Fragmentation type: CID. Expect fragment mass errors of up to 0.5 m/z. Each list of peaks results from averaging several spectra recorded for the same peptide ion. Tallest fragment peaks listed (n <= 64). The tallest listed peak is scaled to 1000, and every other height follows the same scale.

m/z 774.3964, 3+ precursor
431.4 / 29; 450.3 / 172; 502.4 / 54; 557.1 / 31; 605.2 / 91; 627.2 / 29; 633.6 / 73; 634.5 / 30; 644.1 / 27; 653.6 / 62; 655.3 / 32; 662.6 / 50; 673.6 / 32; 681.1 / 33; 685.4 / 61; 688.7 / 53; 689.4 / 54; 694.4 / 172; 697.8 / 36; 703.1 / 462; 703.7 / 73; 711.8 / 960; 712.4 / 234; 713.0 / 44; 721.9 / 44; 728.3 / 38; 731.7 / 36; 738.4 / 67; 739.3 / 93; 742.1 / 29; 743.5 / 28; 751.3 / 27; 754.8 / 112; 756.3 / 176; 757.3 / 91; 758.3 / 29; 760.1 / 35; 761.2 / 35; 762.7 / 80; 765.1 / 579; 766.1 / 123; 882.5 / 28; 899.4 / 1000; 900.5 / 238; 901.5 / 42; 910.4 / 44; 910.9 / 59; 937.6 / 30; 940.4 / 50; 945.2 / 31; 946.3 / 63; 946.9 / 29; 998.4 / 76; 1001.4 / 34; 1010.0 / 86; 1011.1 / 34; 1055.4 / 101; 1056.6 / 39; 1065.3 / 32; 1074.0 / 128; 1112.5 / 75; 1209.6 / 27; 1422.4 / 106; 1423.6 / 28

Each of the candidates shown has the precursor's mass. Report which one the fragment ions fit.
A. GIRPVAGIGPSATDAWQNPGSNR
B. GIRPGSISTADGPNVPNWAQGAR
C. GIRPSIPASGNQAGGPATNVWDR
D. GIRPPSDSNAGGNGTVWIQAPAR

B, which is GIRPGSISTADGPNVPNWAQGAR. Matched b and y ions: 5 for A, 22 for B, 8 for C and 6 for D.

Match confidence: 99%
What each peak is: 899.4 [y8], 450.3 [y8^2], 998.4 [y9], 940.4 [b10], 1055.4 [b11], 711.8 [b15^2], 910.4 [b18^2], 1010.0 [b20^2], 1074.0 [b22^2], 605.2 [y11^2 or b13^2], 900.5 [y8 M+1], 1056.6 [b11 M+1]